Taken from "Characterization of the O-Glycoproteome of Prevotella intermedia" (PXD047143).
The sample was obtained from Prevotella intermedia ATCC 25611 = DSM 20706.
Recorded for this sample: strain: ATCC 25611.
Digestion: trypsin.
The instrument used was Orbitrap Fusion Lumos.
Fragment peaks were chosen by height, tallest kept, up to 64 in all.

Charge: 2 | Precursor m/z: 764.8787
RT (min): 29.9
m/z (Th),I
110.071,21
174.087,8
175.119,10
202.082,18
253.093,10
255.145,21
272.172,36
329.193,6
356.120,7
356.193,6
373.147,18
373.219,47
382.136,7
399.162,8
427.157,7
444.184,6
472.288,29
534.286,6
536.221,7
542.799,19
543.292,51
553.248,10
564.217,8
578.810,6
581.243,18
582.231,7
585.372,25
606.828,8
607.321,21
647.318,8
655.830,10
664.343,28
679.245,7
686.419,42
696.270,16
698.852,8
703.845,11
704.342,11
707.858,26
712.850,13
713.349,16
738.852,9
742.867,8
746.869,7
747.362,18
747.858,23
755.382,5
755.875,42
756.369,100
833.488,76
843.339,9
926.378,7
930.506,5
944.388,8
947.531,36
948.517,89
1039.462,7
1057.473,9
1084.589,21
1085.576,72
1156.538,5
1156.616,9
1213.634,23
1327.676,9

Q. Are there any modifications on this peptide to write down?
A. Yes. Modification list: deamidation on N7.

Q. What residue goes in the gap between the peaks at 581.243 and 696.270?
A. The residue matching the gap of 115.027 is asparagine (N) with deamidation, residue mass 115.027.

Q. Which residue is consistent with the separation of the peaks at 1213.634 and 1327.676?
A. Peak-to-peak difference 114.042; matches asparagine (N), residue mass 114.043.

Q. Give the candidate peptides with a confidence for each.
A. NSNGAHN[+0.9840]FTIVTPR (confidence 98%)

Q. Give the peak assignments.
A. precursor-NH3 2+ = 756.369; y8 = 948.517; y7 = 833.488; y9 = 1085.576; y9 2+ = 543.292; y3 = 373.219; y6 = 686.419; precursor-H2O 2+ = 755.875; y2 = 272.172; y4 = 472.288; y12 2+ = 664.343; y13 2+ = 707.858; y5 = 585.372; y11 = 1213.634; y2-NH3 = 255.145; imm H = 110.071; y11 2+ = 607.321; b2 = 202.082; b6 = 581.243; b4 = 373.147; b7 = 696.270; a6 = 553.248; y12-NH3 2+ = 655.830; y1 = 175.119; int. HN[+0.9840] = 253.093; b10 = 1057.473; b8 = 843.339; y12 = 1327.676; y10 = 1156.616; a2 = 174.087; b9 = 944.388; y13-H2O 2+ = 698.852; b6-NH3 = 564.217; b5-NH3 = 427.157; b10-H2O = 1039.462; b9-H2O = 926.378; b7-NH3 = 679.245; b4-NH3 = 356.120; b5 = 444.184; y10 2+ = 578.810; y3-NH3 = 356.193; y9-H2O 2+ = 534.286; y8-H2O = 930.506; b11 = 1156.538

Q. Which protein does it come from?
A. Major outer membrane protein OmpA (PI172_1321, A0AAD1F7C5), residues 245 to 258; the same sequence is also encoded elsewhere (other genes: 10).

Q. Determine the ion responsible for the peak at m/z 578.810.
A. The ion at m/z 578.810 is y10 2+, corresponding to the last 10 residues (AHNFTIVTPR), charge 2+.

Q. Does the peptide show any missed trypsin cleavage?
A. Zero missed sites.